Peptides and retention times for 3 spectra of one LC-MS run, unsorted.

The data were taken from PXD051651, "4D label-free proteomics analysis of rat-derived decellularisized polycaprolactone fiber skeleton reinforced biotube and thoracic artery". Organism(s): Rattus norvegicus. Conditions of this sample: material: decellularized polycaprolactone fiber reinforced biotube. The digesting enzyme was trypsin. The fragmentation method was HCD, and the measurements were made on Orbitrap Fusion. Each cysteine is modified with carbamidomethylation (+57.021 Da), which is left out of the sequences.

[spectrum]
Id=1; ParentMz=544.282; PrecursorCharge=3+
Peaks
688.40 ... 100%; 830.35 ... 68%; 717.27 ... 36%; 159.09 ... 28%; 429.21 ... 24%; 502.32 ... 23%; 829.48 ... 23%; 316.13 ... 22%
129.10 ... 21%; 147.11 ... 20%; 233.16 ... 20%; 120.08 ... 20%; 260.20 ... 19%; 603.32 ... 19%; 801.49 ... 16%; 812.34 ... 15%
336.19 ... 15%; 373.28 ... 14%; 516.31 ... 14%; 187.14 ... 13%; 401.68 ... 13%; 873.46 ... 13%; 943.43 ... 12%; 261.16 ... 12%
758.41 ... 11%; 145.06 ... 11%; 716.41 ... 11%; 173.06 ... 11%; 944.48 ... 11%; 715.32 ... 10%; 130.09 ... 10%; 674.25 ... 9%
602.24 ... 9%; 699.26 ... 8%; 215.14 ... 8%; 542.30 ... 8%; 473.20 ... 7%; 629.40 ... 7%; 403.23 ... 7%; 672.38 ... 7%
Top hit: N[Deamidated]GDGKEDLIWEILK, probability 99%
Fragment matches:
147.11 → y_1
260.20 → y_2
373.28 → y_3
187.14 → y_3^2+
502.32 → y_4
688.40 → y_5
801.49 → y_6
672.38 → y_11^2+
173.06 → b_2
473.20 → b_5
602.24 → b_6
717.27 → b_7
830.35 → b_8
943.43 → b_9
129.10 → y_1-H2O
130.09 → y_1-NH3
336.19 → y_5-NH3^2+
699.26 → b_7-H2O
812.34 → b_8-H2O
145.06 → a_2
316.13 → internal WE
429.21 → internal IWE
542.30 → internal LIWE
159.09 → imm. W
Recorded at 86.4 min

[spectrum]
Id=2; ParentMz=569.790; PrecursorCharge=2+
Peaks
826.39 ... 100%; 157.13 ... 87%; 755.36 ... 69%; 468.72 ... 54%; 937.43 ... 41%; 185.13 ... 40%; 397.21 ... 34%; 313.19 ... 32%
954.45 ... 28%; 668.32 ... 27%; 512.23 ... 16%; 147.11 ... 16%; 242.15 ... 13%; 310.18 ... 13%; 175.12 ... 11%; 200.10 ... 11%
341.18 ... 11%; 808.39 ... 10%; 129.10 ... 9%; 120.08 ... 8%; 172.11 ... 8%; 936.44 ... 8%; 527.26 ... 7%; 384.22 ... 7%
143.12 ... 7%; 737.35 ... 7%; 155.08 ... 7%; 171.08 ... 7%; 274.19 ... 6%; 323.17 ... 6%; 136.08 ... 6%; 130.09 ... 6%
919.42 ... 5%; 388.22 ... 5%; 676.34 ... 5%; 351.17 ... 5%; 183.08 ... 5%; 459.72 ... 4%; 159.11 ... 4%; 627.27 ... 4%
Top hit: ALQASVGN[Deamidated]SYK, probability 98%
Fragment matches:
147.11 → y_1
310.18 → y_2
397.21 → y_3
512.23 → y_4
668.32 → y_6
755.36 → y_7
826.39 → y_8
954.45 → y_9
185.13 → b_2
313.19 → b_3
384.22 → b_4
129.10 → y_1-H2O
130.09 → y_1-NH3
737.35 → y_7-H2O
808.39 → y_8-H2O
936.44 → y_9-H2O
937.43 → y_9-NH3
468.72 → y_9-H2O^2+
157.13 → a_2
172.11 → internal QA-CO
200.10 → internal QA
242.15 → internal LQ
136.08 → imm. Y
Recorded at 16.4 min

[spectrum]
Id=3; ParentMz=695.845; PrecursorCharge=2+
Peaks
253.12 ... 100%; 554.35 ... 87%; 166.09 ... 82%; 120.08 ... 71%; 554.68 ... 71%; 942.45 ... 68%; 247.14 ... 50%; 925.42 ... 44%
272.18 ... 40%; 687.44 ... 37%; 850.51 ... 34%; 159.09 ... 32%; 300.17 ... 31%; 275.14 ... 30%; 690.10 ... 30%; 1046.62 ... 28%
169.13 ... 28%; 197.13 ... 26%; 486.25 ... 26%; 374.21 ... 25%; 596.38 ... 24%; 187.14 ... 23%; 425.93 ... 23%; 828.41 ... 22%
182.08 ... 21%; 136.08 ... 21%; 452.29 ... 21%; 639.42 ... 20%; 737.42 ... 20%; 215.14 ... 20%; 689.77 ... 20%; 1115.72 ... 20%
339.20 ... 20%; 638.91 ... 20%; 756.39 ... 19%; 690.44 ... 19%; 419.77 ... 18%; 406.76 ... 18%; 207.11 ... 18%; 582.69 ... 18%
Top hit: WLWLNDNPVSF, probability 99%
Fragment matches:
166.09 → y_1
253.12 → y_2
300.17 → b_2
486.25 → b_3
942.45 → b_7
925.42 → b_7-NH3
272.18 → a_2
120.08 → imm. F
159.09 → imm. W
Recorded at 87.6 min